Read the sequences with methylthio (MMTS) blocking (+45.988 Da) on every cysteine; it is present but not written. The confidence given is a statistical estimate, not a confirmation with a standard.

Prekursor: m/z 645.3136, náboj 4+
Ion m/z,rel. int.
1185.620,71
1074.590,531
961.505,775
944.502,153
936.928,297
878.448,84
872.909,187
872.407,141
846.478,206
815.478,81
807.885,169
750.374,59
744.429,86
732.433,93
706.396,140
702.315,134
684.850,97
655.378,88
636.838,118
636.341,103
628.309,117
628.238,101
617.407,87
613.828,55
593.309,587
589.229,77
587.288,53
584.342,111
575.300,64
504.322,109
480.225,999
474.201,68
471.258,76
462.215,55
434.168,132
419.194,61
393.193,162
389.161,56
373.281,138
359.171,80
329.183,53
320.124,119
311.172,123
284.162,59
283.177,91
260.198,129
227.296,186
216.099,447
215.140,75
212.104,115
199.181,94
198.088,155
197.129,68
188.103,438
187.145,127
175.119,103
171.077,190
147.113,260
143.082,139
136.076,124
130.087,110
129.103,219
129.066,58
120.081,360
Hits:
  KNDLLAQYDGHLMDEELLSSMR [0.99]
PTMs: none
Precursor mass error: +1.9 ppm
Share of listed intensity explained: 36%
Bonds covered: 13 of 21
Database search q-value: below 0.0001
Precursor neutral mass: 2577.225 Da
Order not fixed by the main ion series: K1-L4, Q7-H11, S20-M21
Peaks accounted for:
136.076: imm. Y
171.077: b3-NH3 2+
175.119: y1
284.162: b5-NH3 2+
393.193: y3
419.194: internal LSSM
462.215: y4-H2O
471.258: b4
480.225: y4
575.300: y5-H2O
584.342: b5
593.309: y5
628.309: b11 2+
655.378: b6
684.850: b12 2+
706.396: y6
750.374: b13 2+
807.885: b14 2+
872.407: b15 2+
872.909: b15 2+ isotope
936.928: b16 2+

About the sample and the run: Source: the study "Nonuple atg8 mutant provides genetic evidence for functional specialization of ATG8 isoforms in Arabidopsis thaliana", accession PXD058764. This one is from Arabidopsis thaliana. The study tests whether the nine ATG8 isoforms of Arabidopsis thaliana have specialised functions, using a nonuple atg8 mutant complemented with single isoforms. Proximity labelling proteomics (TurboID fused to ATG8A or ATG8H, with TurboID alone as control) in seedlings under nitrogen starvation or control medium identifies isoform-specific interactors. Cleaved with trypsin. MS instrument: Orbitrap Exploris 480 | fragmentation: HCD.